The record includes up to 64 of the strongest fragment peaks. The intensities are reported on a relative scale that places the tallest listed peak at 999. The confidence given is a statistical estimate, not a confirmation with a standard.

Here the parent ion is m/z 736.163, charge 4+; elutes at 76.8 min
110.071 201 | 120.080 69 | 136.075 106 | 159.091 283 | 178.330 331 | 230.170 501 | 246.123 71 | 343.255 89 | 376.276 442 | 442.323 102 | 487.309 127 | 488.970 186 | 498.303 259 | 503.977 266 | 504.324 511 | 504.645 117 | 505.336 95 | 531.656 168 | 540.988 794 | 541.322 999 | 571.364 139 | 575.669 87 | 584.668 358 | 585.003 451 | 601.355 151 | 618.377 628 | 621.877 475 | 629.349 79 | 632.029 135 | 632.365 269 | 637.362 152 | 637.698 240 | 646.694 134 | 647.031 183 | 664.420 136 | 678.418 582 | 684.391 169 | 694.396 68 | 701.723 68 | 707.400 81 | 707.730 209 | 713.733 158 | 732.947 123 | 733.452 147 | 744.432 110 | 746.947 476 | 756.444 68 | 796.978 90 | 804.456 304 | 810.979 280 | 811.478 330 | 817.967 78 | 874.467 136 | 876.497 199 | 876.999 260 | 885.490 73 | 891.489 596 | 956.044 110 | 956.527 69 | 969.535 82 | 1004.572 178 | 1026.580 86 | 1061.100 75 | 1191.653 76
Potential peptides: {"[TMT6plex]-LVEGQEK[TMT6plex]LHQMWLSWNQK[TMT6plex]": 0.99}
Modified residues: a TMT 6/10/11-plex tag on the N-terminus, a TMT 6/10/11-plex tag on K7 and a TMT 6/10/11-plex tag on K18
Theoretical neutral mass: 2940.6253 Da
Intensity explained: 69%
Source protein: Perilipin-3 (PLIN3, O60664)
Marked peaks: y1 (376.28), y3 (618.38), y4 (804.46), y5 (891.49), y6 (1004.57), b1 (343.26), b2 (442.32), b3 (571.36), b5 (756.44), b6 (885.49), b7^2 (621.88), b8^2 (678.42), b9^2 (746.95), b9^3 (498.30), b10^2 (810.98), b10^3 (540.99), b11^2 (876.50), b11^3 (584.67), b12^2 (969.54), b12^3 (646.69), b13^3 (684.39), y2-NH3 (487.31), y3-NH3 (601.36), y5-NH3 (874.47), immonium H (110.07), immonium W (159.09), tag ion (230.17), b10^3 iso1 (541.32), b11^3 iso1 (585.00), b12^3 iso1 (647.03), b10^2 iso1 (811.48), b11^2 iso1 (877.00)

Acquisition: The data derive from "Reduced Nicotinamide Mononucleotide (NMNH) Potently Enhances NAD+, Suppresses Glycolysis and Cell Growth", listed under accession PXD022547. Species sampled: Homo sapiens. Experimental condition: material: cultured cells. Proteolytic enzyme: trypsin. Instrument and fragmentation method: Orbitrap Fusion Lumos, HCD.